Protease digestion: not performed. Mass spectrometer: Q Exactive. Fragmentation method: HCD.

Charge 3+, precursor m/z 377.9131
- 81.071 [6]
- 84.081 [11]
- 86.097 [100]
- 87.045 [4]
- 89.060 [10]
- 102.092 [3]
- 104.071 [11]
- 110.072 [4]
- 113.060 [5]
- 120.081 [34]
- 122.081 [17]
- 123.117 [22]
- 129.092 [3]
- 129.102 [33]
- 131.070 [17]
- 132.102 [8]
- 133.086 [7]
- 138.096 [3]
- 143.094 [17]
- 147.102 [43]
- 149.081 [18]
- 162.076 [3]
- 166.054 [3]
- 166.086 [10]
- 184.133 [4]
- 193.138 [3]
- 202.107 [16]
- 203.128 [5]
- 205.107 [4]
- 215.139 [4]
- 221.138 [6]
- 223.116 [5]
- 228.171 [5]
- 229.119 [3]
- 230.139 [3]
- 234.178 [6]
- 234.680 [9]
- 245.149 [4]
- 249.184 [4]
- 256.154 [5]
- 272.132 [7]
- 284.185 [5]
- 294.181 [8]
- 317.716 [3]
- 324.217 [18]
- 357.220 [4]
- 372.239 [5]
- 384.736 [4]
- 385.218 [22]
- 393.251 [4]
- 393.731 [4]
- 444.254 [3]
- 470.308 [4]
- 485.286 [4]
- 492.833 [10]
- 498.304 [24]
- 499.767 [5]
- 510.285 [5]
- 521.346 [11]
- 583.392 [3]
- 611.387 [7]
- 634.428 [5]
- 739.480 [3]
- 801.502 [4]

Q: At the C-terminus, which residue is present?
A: F = phenylalanine.

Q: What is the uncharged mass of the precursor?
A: The m/z less the proton mass (1.00728), all multiplied by 3, is 1130.717 Da.

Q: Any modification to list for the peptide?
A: Negative.

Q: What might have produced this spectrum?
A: RDLLIKVKF
Assignment confidence: 0.99

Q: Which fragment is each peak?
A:
  84.081 immonium K-NH3
  86.097 immonium L/I
  120.081 immonium F
  166.086 y(1)+
  272.132 b(2)+
  294.181 y(2)+
  317.716 y(5)++
  357.220 a(3)+
  372.239 parent-NH3+++
  385.218 b(3)+
  393.251 y(3)+
  470.308 a(4)+
  498.304 b(4)+
  521.346 y(4)+
  583.392 a(5)+
  611.387 b(5)+
  634.428 y(5)+
  739.480 b(6)+

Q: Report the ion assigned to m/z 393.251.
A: Identity of m/z 393.251: y(3)+ - the last 3 residues (VKF), charge 1+.

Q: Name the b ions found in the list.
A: b2, b3, b4, b5 and b6.

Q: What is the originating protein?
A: GPI alpha-1,4-mannosyltransferase I, stabilizing subunit (PIGX, Q8TBF5), residues 59 to 67.